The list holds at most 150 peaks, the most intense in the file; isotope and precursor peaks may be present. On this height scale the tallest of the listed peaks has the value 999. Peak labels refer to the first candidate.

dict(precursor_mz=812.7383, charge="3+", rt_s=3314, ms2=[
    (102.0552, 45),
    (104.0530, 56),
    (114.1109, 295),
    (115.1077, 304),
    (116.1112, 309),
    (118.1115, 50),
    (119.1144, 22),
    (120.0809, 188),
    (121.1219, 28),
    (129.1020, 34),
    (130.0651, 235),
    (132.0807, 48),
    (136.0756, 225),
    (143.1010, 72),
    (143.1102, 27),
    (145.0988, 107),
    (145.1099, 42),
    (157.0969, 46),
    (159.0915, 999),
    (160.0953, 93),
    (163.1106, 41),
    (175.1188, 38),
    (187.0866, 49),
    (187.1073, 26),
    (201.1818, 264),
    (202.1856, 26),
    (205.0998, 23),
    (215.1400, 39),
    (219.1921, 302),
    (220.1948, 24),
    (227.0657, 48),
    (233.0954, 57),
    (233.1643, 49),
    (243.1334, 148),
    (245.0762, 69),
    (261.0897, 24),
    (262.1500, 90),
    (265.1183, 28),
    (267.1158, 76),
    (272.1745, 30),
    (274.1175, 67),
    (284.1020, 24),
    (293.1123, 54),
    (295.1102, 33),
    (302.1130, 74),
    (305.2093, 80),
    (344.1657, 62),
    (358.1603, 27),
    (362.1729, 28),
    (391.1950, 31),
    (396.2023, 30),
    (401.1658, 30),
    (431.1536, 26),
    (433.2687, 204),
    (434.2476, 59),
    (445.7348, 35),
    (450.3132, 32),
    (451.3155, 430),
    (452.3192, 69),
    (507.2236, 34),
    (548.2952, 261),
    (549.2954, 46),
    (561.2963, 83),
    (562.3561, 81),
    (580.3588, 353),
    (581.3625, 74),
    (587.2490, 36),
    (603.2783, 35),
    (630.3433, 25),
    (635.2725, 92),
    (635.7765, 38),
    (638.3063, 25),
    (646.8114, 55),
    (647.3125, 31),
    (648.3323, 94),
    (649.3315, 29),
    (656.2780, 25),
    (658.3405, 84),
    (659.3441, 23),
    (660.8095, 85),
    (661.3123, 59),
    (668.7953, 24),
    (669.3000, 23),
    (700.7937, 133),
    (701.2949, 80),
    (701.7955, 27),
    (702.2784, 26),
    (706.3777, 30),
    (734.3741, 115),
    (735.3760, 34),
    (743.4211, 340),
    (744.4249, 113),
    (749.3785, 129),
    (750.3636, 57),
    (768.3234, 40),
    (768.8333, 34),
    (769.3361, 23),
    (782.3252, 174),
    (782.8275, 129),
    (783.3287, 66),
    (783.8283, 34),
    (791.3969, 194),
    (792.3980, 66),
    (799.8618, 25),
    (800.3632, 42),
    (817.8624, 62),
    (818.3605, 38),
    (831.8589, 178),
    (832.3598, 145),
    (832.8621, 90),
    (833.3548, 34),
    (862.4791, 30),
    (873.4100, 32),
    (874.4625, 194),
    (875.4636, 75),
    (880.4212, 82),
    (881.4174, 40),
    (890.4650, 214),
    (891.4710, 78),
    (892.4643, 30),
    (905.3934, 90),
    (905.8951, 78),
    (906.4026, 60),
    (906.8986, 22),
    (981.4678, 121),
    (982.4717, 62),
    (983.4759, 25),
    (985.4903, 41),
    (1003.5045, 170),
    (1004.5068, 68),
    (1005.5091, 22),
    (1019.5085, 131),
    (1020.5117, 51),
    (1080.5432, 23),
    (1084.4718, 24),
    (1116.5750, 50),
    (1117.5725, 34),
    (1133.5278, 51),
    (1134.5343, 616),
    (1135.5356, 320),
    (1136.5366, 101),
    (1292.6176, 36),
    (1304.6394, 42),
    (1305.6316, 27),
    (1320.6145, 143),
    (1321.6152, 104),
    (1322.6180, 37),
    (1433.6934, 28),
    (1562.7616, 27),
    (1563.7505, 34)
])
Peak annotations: immonium E at 102.0552; immonium M at 104.0530; tag reporter at 114.1109; tag reporter at 115.1077; tag reporter at 116.1112; tag reporter at 118.1115; tag reporter at 119.1144; tag reporter at 121.1219; int(GV-CO) at 129.1020; immonium Y at 136.0756; int(GV) at 157.0969; immonium W at 159.0915; immonium W iso1 at 160.0953; int(LE-CO) at 215.1400; int(ED-H2O) at 227.0657; int(EM-CO) at 233.0954; int(LE) at 243.1334; int(ED) at 245.0762; int(EM) at 261.0897; int(YE-CO) at 265.1183; int(MY-CO) at 267.1158; int(DW-CO) at 274.1175; int(YE) at 293.1123; int(MY) at 295.1102; int(DW) at 302.1130; intact tag at 305.2093; int(GVED) at 401.1658; int(EDW) at 431.1536; b1 at 433.2687; y1 at 451.3155; y1 iso1 at 452.3192; b2 at 548.2952; b2 iso1 at 549.2954; y2 at 580.3588; y2 iso1 at 581.3625; a3 at 706.3777; b3 at 734.3741; b3 iso1 at 735.3760; y3 at 743.4211; y3 iso1 at 744.4249; b4 at 791.3969; b4 iso1 at 792.3980; y4 at 874.4625; y4 iso1 at 875.4636; b5 at 890.4650; b5 iso1 at 891.4710; y5-H2O at 985.4903; y5 at 1003.5045; y5 iso1 at 1004.5068; y5 iso2 at 1005.5091; b6 at 1019.5085; b6 iso1 at 1020.5117; b7 at 1134.5343; b7 iso1 at 1135.5356; b7 iso2 at 1136.5366; a8 at 1292.6176; b8 at 1320.6145; b8 iso1 at 1321.6152; b8 iso2 at 1322.6180; b9 at 1433.6934
Potential peptides:
  [+304.2054]-QDWGVEDWLEMYEK[+304.2054] (0.99)
Formula: C97[13C]14H162N24[15N]2O33S
Precursor error: +0.1 ppm
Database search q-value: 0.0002
Protein: Putative thiopurine S-methyltransferase isoform X1 (C7M84_021880, A0A423UBD6)
Species: Penaeus vannamei
Measured neutral mass: 2435.193 Da
Likely also present: [+304.2054]-ESHPHDM[+15.9949]NMYVFIEDVTMTSGIESR, charge 4, m/z 812.12; its peaks: y1 at 175.1188; y2 at 262.1500; y3 at 391.1950; y5 at 561.2963; y6 at 648.3323; b3 at 658.3405; y7 at 749.3785; y8 at 880.4212; y9 at 981.4678

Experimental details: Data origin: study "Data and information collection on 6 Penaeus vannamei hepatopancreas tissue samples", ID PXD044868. This sample is of Penaeus vannamei origin. Conditions of this sample: material: hepatopancreas; treatment: white spot syndrome virus infection; time: 12 h post infection. enzyme=trypsin. Recorded on Q Exactive HF.